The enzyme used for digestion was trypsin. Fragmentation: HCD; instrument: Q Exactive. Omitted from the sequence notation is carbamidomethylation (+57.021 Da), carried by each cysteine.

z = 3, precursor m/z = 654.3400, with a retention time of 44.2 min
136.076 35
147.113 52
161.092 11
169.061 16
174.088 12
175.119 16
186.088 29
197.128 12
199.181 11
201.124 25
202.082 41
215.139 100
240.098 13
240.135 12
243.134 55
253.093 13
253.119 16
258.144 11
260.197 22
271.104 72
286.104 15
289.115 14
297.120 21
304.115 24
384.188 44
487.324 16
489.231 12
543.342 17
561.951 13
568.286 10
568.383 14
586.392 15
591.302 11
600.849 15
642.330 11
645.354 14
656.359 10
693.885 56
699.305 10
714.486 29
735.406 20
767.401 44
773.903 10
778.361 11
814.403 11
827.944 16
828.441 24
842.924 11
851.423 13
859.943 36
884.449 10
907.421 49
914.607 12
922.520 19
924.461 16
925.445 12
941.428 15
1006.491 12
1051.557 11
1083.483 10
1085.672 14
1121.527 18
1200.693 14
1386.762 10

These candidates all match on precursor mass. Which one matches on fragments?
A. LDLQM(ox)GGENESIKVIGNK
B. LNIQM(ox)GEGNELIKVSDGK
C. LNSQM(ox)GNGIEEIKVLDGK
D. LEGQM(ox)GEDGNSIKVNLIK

Answer: D (LEGQM(ox)GEDGNSIKVNLIK). Match counts for b and y ions: 2 for A, 2 for B, 4 for C and 16 for D.

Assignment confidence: 0.99
Fragment matches: y1 = 147.113, y2 = 260.197, y4 = 487.324, y5 = 586.392, y6 = 714.486, y8 = 914.607, y10 = 1085.672, y10²⁺ = 543.342, y11 = 1200.693, y11²⁺ = 600.849, y13 = 1386.762, y13²⁺ = 693.885, y14²⁺ = 767.401, y16²⁺ = 859.943, y17²⁺ = 924.461, b2 = 243.134, y12-H2O²⁺ = 656.359, y14-CH4SO²⁺ = 735.406, y16-CH4SO²⁺ = 827.944, a2 = 215.139, internal NS-CO = 174.088, internal GQ = 186.088, internal SI = 201.124, internal NS = 202.082, y16-CH4SO²⁺ iso1 = 828.441